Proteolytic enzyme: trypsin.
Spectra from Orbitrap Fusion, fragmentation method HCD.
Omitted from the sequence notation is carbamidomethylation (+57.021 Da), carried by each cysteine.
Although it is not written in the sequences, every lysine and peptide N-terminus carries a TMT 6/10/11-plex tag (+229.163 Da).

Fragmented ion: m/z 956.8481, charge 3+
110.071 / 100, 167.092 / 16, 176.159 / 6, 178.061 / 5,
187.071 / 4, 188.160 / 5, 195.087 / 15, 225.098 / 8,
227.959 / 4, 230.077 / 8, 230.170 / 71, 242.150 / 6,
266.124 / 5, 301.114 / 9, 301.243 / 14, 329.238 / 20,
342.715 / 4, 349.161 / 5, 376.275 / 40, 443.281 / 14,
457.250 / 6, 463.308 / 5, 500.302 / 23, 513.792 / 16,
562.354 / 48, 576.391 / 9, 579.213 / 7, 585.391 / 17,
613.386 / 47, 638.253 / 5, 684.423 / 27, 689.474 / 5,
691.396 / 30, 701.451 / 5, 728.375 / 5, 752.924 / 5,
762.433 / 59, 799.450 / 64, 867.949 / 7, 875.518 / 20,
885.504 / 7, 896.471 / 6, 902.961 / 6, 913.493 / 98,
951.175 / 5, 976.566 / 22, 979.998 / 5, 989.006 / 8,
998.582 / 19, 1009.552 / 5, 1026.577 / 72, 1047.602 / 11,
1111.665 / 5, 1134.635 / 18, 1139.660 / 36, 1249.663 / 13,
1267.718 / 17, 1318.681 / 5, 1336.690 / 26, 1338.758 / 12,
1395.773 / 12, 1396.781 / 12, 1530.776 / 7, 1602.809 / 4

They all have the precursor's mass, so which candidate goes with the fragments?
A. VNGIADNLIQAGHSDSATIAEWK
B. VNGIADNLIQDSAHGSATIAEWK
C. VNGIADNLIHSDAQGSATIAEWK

Option A, VNGIADNLIQAGHSDSATIAEWK.

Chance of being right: 0.99
Ion assignments:
110.071	imm. H
167.092	GH-CO internal
187.071	AD internal
195.087	GH internal
225.098	HS internal
230.077	DN internal
230.170	tag ion
242.150	IQ internal
266.124	AGH internal
301.114	ADN internal
301.243	a1
329.238	b1
376.275	y1
443.281	b2
500.302	b3
562.354	y2
585.391	a4
613.386	b4
684.423	b5
691.396	y3
728.375	y11-H2O++
762.433	y4
799.450	b6
867.949	b15++
875.518	y5
885.504	a7
896.471	b7-NH3
902.961	b16-NH3++
913.493	b7
951.175	p-NH3+++
976.566	y6
998.582	a8
1009.552	b8-NH3
1026.577	b8
1047.602	y7
1111.665	a9
1134.635	y8
1139.660	b9
1249.663	y9
1267.718	b10
1318.681	y10-H2O
1336.690	y10
1338.758	b11
1395.773	b12
1396.781	b12 13C
1530.776	y12